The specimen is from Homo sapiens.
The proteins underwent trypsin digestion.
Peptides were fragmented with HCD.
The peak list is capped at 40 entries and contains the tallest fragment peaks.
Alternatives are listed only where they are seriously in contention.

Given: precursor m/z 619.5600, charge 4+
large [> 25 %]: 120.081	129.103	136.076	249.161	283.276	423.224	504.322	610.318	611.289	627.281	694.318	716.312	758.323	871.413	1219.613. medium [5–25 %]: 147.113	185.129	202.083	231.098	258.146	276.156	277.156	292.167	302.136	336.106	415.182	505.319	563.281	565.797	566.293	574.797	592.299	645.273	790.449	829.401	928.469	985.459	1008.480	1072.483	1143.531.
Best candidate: IYKVPSTETEALASNLMGM[Oxidation]FEK (weak, 55%); IYKVPSTETEALASNLM[Oxidation]GMFEK (weak, 40%)
These differ only in where the modification sits.
Organism: Homo sapiens
Fragment ions (first sequence): {"120.08": "immonium F", "129.10": "y1-H2O", "136.08": "immonium Y", "147.11": "y1", "185.13": "int AL", "202.08": "int SN", "231.10": "int TE", "249.16": "a2", "258.15": "y2-H2O", "276.16": "y2", "277.16": "b2", "292.17": "int YK", "302.14": "int TEA", "336.11": "int MGM[Oxidation]", "415.18": "int PSTE", "423.22": "y3", "504.32": "b4", "563.28": "y5-CH4SO", "565.80": "b10-H2O²⁺", "566.29": "b10-NH3²⁺", "574.80": "b10²⁺", "610.32": "b11²⁺", "627.28": "y5", "645.27": "int PSTETE", "758.32": "y6", "871.41": "y7", "985.46": "y8", "1008.48": "y9-CH4SO", "1072.48": "y9", "1143.53": "y10", "1219.61": "b11"}